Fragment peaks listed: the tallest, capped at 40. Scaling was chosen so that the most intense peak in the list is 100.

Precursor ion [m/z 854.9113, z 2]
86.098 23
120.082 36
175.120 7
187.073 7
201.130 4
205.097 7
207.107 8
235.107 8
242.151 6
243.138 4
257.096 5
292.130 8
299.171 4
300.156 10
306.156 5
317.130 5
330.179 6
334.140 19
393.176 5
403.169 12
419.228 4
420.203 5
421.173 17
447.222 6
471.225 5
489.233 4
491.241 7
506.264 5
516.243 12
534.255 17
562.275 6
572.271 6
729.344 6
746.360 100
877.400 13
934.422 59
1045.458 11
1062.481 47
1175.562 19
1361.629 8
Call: ISFGEIQGMPSAANMR
Match probability: 99%
PTMs: none
Chemical formula: C72H117N21O23S2
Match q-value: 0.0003
Precursor neutral mass: 1707.808 Da
Annotation: {"86.098": "immonium L/I", "120.082": "immonium F", "175.120": "y1", "187.073": "int GE", "205.097": "int FG", "235.107": "int SF", "242.151": "int IQ", "243.138": "int EI", "292.130": "int SFG", "299.171": "int IQG", "300.156": "int GEI", "306.156": "y2", "317.130": "int QGM", "330.179": "b3-H2O", "334.140": "int FGE", "420.203": "y3", "421.173": "int SFGE", "447.222": "int FGEI", "491.241": "y4", "506.264": "a5", "516.243": "b5-H2O", "534.255": "b5", "562.275": "y5", "746.360": "y7", "877.400": "y8", "934.422": "y9", "1045.458": "y10-NH3", "1062.481": "y10", "1175.562": "y11", "1361.629": "y13"}

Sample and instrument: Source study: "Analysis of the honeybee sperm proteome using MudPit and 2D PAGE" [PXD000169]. Source species: Apis mellifera. The sample: material: sperm; time: adult male, 2-3 weeks after emergence; method: MudPIT, strong cation exchange then C18, Agilent QTOF. Peptides were produced with trypsin as the protease.